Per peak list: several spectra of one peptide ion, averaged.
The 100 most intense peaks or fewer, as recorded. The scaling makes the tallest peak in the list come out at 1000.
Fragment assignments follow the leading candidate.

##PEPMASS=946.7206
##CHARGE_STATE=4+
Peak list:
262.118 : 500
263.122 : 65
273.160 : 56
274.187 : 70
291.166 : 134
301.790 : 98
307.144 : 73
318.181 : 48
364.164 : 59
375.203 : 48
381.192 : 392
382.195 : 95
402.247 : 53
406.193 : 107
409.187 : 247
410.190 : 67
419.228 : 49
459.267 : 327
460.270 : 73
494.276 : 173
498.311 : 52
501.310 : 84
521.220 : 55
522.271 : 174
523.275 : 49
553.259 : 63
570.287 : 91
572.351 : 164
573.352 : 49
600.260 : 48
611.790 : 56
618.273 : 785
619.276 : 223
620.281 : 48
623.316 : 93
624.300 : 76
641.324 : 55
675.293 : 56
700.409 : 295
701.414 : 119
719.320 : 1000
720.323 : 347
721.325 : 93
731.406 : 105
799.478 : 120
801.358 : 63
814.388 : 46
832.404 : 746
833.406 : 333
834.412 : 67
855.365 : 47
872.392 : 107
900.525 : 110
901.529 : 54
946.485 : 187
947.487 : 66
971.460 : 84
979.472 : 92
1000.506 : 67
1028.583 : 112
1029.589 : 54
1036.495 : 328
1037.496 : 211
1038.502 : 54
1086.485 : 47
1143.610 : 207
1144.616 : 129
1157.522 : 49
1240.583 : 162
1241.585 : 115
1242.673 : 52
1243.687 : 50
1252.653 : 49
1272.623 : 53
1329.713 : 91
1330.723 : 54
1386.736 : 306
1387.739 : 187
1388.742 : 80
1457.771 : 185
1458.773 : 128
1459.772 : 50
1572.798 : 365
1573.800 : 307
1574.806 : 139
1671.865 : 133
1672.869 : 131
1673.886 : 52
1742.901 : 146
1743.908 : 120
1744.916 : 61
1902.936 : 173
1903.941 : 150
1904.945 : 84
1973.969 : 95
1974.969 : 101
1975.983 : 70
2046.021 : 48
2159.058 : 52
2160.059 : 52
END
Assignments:
274.19	y2
402.25	y3
459.27	y4
572.35	y5
700.41	y6
799.48	y7
900.53	y8
1028.58	y9
1143.61	y10
1242.67	y11
1329.71	y12
1386.74	y13
1457.77	y14
1572.80	y15
1671.87	y16
1742.90	y17
1902.94	y18
1973.97	y19
553.26	b6-H2O
460.27	y4 iso1
573.35	y5 iso1
701.41	y6 iso1
901.53	y8 iso1
1029.59	y9 iso1
1144.62	y10 iso1
1243.69	y11 iso1
1330.72	y12 iso1
1387.74	y13 iso1
1388.74	y13 iso2
1458.77	y14 iso1
1459.77	y14 iso2
1573.80	y15 iso1
1574.81	y15 iso2
1672.87	y16 iso1
1673.89	y16 iso2
1743.91	y17 iso1
1744.92	y17 iso2
1903.94	y18 iso1
1904.95	y18 iso2
1974.97	y19 iso1
1975.98	y19 iso2
First choice: PTTVN[Deamidated]GGTVHFKGEVVN[Deamidated]AAC[Carbamidomethyl]AVDAGSVDQTVQLGQVR (99%)
Formula: C160H259N47O57S; Matched intensity: 38%; Backbone bonds with an ion: 18 of 36; Order not shown by the fragments: P1-A18, V36-R37

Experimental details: The sample derives from Escherichia coli. For these spectra the fragmentation method was HCD.